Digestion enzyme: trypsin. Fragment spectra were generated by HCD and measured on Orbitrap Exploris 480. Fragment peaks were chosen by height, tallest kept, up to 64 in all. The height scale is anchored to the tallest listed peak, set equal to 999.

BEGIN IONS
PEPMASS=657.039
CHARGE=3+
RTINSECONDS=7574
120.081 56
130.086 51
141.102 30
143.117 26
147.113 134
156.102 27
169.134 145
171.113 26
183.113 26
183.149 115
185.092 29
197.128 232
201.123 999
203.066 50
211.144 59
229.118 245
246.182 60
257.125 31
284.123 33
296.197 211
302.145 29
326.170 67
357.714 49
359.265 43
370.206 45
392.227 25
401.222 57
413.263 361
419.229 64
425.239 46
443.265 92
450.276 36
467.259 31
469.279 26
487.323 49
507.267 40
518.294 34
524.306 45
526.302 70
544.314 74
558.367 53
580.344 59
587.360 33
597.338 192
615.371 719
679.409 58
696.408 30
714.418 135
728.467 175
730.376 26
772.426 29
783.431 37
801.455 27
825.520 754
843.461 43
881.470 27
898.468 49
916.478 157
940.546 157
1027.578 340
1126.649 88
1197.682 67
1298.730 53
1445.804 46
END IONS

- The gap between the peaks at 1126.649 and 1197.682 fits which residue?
  It works out to 71.033, which fits alanine (A) (residue mass 71.037).

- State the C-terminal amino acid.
  Residue: lysine (K).

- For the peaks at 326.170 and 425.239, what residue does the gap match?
  The match is valine (V): gap 99.069, residue mass 99.068.

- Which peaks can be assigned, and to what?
  147.113: y1 +K
246.182: y2 +V
359.265: y3 +L
487.323: y4 +Q
728.467: y7 +LGA
825.520: y8 +P
413.263: y8²⁺
940.546: y9 +D
1027.578: y10 +S
1126.649: y11 +V
1197.682: y12 +A
1298.730: y13 +T
1445.804: y14 +F
229.118: b2 +DI
326.170: b3 +P
425.239: b4 +V
524.306: b5 +V
772.426: b7 +FT
843.461: b8 +A
130.086: y1-NH3
201.123: a2
143.117: int. AV-CO
169.134: int. PV-CO
171.113: int. AV
183.149: int. IP-CO
197.128: int. PV
203.066: int. SD
211.144: int. IP
257.125: int. GAQ
296.197: int. PVV
370.206: int. LGAQ
419.229: int. VFTA
443.265: int. PVVF
467.259: int. PLGAQ
544.314: int. PVVFT
580.344: int. PLGAQL
120.081: Imm-F

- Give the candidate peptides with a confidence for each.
  #1 DIPVVFTAVSDPLGAQLVK [0.99]

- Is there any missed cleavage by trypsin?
  The peptide contains none.